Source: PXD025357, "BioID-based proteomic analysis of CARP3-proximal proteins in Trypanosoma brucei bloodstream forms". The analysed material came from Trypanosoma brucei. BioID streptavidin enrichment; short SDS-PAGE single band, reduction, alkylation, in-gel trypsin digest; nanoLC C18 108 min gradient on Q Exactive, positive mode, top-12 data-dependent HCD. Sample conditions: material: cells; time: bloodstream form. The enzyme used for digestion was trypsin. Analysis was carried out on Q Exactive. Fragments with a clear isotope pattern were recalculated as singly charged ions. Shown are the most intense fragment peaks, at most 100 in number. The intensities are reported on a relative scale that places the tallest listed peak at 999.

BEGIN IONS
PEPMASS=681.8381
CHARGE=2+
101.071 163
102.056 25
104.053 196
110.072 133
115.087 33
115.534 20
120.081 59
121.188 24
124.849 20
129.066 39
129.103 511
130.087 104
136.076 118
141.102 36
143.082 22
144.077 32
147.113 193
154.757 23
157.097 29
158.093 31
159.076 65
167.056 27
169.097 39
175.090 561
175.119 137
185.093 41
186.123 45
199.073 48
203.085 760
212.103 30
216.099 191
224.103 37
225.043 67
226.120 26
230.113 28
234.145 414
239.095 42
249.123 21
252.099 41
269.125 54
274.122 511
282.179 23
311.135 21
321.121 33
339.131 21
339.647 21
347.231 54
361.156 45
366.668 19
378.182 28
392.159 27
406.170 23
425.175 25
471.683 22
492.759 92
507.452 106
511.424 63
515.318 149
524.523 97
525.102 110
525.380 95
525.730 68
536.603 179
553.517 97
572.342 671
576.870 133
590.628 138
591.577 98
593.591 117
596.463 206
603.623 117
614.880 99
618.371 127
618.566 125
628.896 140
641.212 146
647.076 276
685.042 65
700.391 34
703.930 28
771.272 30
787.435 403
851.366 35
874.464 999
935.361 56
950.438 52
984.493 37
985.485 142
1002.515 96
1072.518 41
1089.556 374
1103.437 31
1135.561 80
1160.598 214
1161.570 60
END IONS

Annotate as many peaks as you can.
147.113 y1 +K | 234.145 y2 +S | 347.231 y3 +L | 515.318 y5 +PA | 572.342 y6 +G | 700.391 y7 +Q | 787.435 y8 +S | 874.464 y9 +S | 1002.515 y10 +Q | 1089.556 y11 +S | 1160.598 y12 +A | 203.085 b2 +MA | 274.122 b3 +A | 361.156 b4 +S | 129.103 y1-H2O | 130.087 y1-NH3 | 985.485 y10-NH3 | 492.759 y10-H2O^2 | 1072.518 y11-NH3 | 175.090 a2 | 115.087 int AA-CO | 141.102 int PA-CO | 143.082 int AA | 159.076 int AS | 169.097 int PA | 212.103 int AAS-H2O | 216.099 int SQ | 226.120 int GPA | 230.113 int AAS | 282.179 int PAL | 101.071 immonium Q | 104.053 immonium M

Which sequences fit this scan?
1. MAASQSSQGPALSK, 99%

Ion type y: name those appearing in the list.
y1, y2, y3, y5, y6, y7, y8, y9, y10, y11 and y12.

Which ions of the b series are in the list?
b2, b3 and b4.